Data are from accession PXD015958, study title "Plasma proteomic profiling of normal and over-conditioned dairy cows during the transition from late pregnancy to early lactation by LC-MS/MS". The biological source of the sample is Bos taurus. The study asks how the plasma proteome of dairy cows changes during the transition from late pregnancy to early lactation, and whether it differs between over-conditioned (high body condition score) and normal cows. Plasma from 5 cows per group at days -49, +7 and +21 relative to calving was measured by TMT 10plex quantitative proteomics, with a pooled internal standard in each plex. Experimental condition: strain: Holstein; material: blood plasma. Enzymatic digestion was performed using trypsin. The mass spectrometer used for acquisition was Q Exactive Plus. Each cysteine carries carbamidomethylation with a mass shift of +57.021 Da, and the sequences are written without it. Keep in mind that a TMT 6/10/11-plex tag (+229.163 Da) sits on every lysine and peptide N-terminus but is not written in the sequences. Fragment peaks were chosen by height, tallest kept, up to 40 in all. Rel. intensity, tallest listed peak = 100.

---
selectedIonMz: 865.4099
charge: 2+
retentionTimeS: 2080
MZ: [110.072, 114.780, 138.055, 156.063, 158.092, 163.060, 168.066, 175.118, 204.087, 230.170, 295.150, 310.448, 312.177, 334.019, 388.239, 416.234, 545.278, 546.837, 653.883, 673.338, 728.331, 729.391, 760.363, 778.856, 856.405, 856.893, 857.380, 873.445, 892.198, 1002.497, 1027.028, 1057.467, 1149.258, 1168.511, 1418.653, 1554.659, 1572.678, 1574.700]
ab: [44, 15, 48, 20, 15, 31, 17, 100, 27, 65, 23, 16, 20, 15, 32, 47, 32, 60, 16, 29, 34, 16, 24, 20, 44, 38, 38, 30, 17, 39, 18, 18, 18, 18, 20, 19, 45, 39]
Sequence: GEEQSLEQCQHR
Certainty: high, 99%
Formula: C66[13C]4H113N22[15N]O26S
Precursor error: +0.0 ppm
Share of listed intensity explained: 61%
Bond coverage: 8 of 11
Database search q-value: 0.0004
Source protein: CD5 molecule like (CD5L, A6QNW7)
Species: Bos taurus
Measured neutral mass: 1728.805 Da
Interpreted peaks:
  175.118 y1
  230.170 cleaved tag
  416.234 b2
  110.072 imm. H
  856.405 prec-H2O 2+
  1002.497 b7
  856.893 prec-NH3 2+
  857.380 y6
  728.331 y5
  388.239 a2
  545.278 b3
  873.445 b6
  673.338 b4
  760.363 b5
  295.150 y2-NH3
  1418.653 b10
  312.177 y2
  1168.511 y9-NH3
  1057.467 y8
  158.092 y1-NH3